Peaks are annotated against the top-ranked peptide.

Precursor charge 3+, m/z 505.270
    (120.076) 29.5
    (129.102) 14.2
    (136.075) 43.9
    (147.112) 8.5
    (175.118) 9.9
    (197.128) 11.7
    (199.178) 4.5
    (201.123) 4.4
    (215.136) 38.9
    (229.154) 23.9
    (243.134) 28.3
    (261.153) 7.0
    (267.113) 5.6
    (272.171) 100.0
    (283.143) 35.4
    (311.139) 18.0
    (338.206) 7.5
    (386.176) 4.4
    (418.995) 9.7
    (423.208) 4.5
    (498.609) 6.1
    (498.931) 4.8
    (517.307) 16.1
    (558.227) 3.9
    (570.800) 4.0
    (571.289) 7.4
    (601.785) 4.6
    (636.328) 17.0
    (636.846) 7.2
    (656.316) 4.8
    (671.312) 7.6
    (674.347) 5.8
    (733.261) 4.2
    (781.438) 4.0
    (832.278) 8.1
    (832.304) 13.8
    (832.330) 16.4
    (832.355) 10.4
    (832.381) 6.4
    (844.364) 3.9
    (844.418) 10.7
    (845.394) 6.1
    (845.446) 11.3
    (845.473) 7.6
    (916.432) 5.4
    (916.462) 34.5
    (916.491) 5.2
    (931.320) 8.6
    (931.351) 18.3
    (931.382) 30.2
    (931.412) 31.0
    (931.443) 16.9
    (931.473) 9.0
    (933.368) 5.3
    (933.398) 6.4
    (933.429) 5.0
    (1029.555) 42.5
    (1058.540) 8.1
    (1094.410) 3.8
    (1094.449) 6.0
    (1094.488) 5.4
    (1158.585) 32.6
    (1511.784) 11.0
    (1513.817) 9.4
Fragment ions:
y1-H2O 129.102
y1 147.112
a2 215.136
b2 243.134
y2 261.153
b3-H2O 338.206
internal-RDN 386.176
y8++ 423.208
y11-H2O++ 570.800
y11-NH3++ 571.289
y12++ 636.328
y6 674.347
y9 916.462
y10 1029.555
y11 1158.585
Top hit: EILELAGNAARDNK
Estimated probability: 99%
Molecular formula: C63H108N20O23
Monoisotopic mass: 1512.7896 Da
Explained intensity: 29%
Cleavages seen: 8 of 13
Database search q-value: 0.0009
Residues the ladder does not order: E1-I2, G7-N8, A9-D12

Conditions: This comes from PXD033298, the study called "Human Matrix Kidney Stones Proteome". Taxon: Homo sapiens. Proteins were subjected to digestion with trypsin. Mass spectrometer used: Orbitrap Fusion.